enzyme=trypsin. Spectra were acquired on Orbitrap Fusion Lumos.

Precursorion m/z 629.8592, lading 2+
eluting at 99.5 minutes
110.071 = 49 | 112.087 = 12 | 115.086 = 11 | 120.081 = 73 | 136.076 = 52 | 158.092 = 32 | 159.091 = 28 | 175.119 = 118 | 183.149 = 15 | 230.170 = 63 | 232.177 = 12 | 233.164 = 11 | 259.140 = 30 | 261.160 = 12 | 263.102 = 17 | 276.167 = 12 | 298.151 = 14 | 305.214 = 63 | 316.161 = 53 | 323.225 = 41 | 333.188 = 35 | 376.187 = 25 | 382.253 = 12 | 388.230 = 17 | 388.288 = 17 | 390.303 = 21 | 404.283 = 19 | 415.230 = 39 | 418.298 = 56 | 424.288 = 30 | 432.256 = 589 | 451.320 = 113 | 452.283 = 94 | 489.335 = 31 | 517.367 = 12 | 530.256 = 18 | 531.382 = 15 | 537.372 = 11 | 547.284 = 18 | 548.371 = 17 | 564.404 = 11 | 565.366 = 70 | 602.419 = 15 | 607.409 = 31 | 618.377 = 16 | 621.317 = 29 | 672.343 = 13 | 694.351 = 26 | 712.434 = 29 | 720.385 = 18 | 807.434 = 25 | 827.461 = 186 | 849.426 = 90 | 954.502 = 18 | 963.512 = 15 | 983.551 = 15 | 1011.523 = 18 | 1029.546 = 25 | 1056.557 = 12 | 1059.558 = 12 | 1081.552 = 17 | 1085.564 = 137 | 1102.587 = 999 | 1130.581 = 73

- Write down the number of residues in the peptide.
  Peptide length = 8 residues.

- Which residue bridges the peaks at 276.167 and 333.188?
  Peak-to-peak difference 57.021; matches glycine (G), residue mass 57.021.

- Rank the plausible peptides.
  [TMTpro]-FIFDVGTR 99%

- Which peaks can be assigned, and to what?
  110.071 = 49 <?> | 112.087 = 12 <imm. R-NH3> | 115.086 = 11 <?> | 120.081 = 73 <imm. F> | 136.076 = 52 <?> | 158.092 = 32 <y1-NH3> | 159.091 = 28 <?> | 175.119 = 118 <y1> | 183.149 = 15 <?> | 230.170 = 63 <?> | 232.177 = 12 <?> | 233.164 = 11 <?> | 259.140 = 30 <y2-NH3> | 261.160 = 12 <?> | 263.102 = 17 <?> | 276.167 = 12 <y2> | 298.151 = 14 <?> | 305.214 = 63 <tag ion> | 316.161 = 53 <y3-NH3> | 323.225 = 41 <?> | 333.188 = 35 <y3> | 376.187 = 25 <int(IFD)> | 382.253 = 12 <?> | 388.230 = 17 <?> | 388.288 = 17 <?> | 390.303 = 21 <?> | 404.283 = 19 <?> | 415.230 = 39 <y4-NH3> | 418.298 = 56 <?> | 424.288 = 30 <a1> | 432.256 = 589 <y4> | 451.320 = 113 <?> | 452.283 = 94 <b1> | 489.335 = 31 <?> | 517.367 = 12 <?> | 530.256 = 18 <y5-NH3> | 531.382 = 15 <?> | 537.372 = 11 <a2> | 547.284 = 18 <y5> | 548.371 = 17 <?> | 564.404 = 11 <?> | 565.366 = 70 <b2> | 602.419 = 15 <?> | 607.409 = 31 <?> | 618.377 = 16 <?> | 621.317 = 29 <?> | 672.343 = 13 <?> | 694.351 = 26 <y6> | 712.434 = 29 <b3> | 720.385 = 18 <?> | 807.434 = 25 <y7> | 827.461 = 186 <b4> | 849.426 = 90 <?> | 954.502 = 18 <?> | 963.512 = 15 <?> | 983.551 = 15 <b6> | 1011.523 = 18 <?> | 1029.546 = 25 <?> | 1056.557 = 12 <?> | 1059.558 = 12 <?> | 1081.552 = 17 <?> | 1085.564 = 137 <?> | 1102.587 = 999 <?> | 1130.581 = 73 <?>

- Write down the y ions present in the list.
  y1, y2, y3, y4, y5, y6 and y7.

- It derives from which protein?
  Cyclin-K (Ccnk, O88874), residues 56 to 63.

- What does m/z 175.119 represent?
  What appears at m/z 175.119 is y1, namely the last residue (R), charge 1+.